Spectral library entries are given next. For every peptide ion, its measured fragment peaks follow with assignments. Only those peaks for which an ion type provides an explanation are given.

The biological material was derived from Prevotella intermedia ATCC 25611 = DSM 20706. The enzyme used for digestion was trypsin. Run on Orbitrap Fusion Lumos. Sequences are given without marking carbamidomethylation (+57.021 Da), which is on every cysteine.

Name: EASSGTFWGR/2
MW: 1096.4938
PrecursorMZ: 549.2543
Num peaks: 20
84.045 17 imm E-H2O
102.055 22 a1
120.081 58 imm F
159.077 10 int AS
173.093 62 a2
175.120 40 y1
183.077 43 b2-H2O
201.088 22 b2
232.142 56 y2
270.110 24 b3-H2O
353.182 12 y6-H2O 2+
418.224 63 y3
540.747 15 p-NH3 2+
565.293 67 y4
666.343 30 y5
705.348 19 y6-H2O
723.364 87 y6
792.380 17 y7-H2O
810.396 71 y7
897.429 100 y8
Est. probability: 99%

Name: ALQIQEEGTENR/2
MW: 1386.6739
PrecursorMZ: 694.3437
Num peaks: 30
101.071 62 imm Q
157.133 39 a2
175.119 30 y1
185.128 43 b2
214.155 14 int LQ-CO
231.097 7 int TE
242.150 27 int LQ
258.108 7 int QE
289.162 14 y2
313.187 86 b3
398.275 6 a4
418.205 8 y3
426.272 9 b4
472.708 7 y8-H2O 2+
519.251 8 y4
576.273 29 y5
593.279 27 y10-H2O 2+
685.336 6 p-H2O 2+
687.304 12 y6-H2O
705.316 64 y6
816.351 13 y7-H2O
817.340 6 y7-NH3
834.359 76 y7
944.407 13 y8-H2O
945.393 33 y8-NH3
962.418 100 y8
1075.501 77 y9
1186.536 13 y10-NH3
1203.556 10 y10
1204.559 11 y10 isotope
Est. probability: 99%

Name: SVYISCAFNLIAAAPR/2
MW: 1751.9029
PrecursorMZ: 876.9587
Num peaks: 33
120.080 5 imm F
136.075 65 imm Y
159.112 14 a2
175.119 9 y1
187.107 26 b2
201.123 6 int IS
240.134 4 int AAP
249.159 23 int YI-CO
255.145 7 y2-NH3
272.172 20 y2
277.155 9 int YI
319.107 6 int SCA
332.160 3 b3-H2O
343.209 19 y3
346.175 3 int YIS-H2O
350.171 46 b3
364.186 6 int YIS
414.245 14 y4
446.239 3 int AFNL
463.255 4 b4
485.283 29 y5
550.288 3 b5
598.367 19 y6
711.451 11 y7
825.494 24 y8
972.562 36 y9
1043.599 33 y10
1203.629 36 y11
1272.645 3 y12-H2O
1273.637 6 y12-NH3
1290.661 100 y12
1403.745 23 y13
1566.809 7 y14
Est. probability: 99%